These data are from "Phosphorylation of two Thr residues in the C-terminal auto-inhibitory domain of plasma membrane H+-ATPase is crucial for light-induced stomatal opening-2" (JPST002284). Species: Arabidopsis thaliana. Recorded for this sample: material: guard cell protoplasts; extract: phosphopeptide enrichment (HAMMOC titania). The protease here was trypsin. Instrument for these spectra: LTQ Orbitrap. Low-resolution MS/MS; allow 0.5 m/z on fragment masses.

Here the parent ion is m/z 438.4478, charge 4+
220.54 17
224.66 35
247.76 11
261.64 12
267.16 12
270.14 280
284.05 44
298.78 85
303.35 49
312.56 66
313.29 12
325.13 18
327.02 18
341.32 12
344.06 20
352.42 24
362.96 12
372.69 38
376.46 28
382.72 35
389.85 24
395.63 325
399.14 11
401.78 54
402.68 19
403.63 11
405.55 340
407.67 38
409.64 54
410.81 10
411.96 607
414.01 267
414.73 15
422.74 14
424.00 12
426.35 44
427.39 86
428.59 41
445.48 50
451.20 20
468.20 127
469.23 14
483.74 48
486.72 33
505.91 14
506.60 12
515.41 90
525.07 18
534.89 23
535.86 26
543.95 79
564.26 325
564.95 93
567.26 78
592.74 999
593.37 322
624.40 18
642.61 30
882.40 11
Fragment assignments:
* 303.35 = y2
* 401.78 = y6 2+
* 535.86 = y8 2+
* 564.26 = y9 2+
* 592.74 = y10 2+
* 395.63 = y10 3+
* 642.61 = y11 2+
* 468.20 = b4
* 567.26 = b5
* 486.72 = y8-H3PO4 2+
* 515.41 = y9-H3PO4 2+
* 543.95 = y10-H3PO4 2+
* 382.72 = b8-H3PO4 2+
* 426.35 = b9-H3PO4 2+
* 414.01 = prec-H3PO4 4+
* 469.23 = b4 isotope
Candidate sequences:
* VHAC[+57.0215]VGGT[+79.9663]SVREDQR (fair, 80%)
* VHAC[+57.0215]VGGTS[+79.9663]VREDQR (speculative, 20%)
Localization is not certain.